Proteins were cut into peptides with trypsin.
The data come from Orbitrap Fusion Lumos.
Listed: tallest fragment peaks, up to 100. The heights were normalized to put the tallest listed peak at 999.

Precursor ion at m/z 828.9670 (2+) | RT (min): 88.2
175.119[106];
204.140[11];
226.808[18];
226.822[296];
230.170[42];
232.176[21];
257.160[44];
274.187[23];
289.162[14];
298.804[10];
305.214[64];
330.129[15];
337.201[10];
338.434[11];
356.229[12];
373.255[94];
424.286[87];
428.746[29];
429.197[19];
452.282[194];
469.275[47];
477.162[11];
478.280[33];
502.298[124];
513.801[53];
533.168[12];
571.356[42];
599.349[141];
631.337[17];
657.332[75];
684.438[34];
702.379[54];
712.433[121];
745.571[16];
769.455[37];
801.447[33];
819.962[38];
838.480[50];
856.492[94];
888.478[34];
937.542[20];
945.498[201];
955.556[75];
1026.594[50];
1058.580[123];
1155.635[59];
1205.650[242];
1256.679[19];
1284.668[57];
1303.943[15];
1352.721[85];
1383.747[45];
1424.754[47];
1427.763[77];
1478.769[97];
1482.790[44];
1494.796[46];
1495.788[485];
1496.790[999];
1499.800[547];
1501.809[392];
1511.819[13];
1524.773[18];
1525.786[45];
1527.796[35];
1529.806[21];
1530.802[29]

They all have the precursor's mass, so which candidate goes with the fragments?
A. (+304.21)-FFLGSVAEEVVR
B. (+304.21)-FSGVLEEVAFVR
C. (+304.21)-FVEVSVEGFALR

A. b and y ions with a match: 21 for A, 7 for B and 4 for C.

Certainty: 0.99
Labelled peaks: y(1) = 175.119 | y(2)-NH3 = 257.160 | y(2) = 274.187 | cleaved tag = 305.214 | int(AEE) = 330.129 | y(3)-NH3 = 356.229 | y(3) = 373.255 | a(1) = 424.286 | int(VAEE) = 429.197 | b(1) = 452.282 | y(4) = 502.298 | a(2) = 571.356 | b(2) = 599.349 | y(5) = 631.337 | a(3) = 684.438 | y(6) = 702.379 | b(3) = 712.433 | b(4) = 769.455 | y(7) = 801.447 | p-H2O^2 = 819.962 | b(5)-H2O = 838.480 | b(5) = 856.492 | y(8) = 888.478 | b(6)-H2O = 937.542 | y(9) = 945.498 | b(6) = 955.556 | b(7) = 1026.594 | y(10) = 1058.580 | b(8) = 1155.635 | y(11) = 1205.650 | a(9) = 1256.679 | b(9) = 1284.668 | b(10) = 1383.747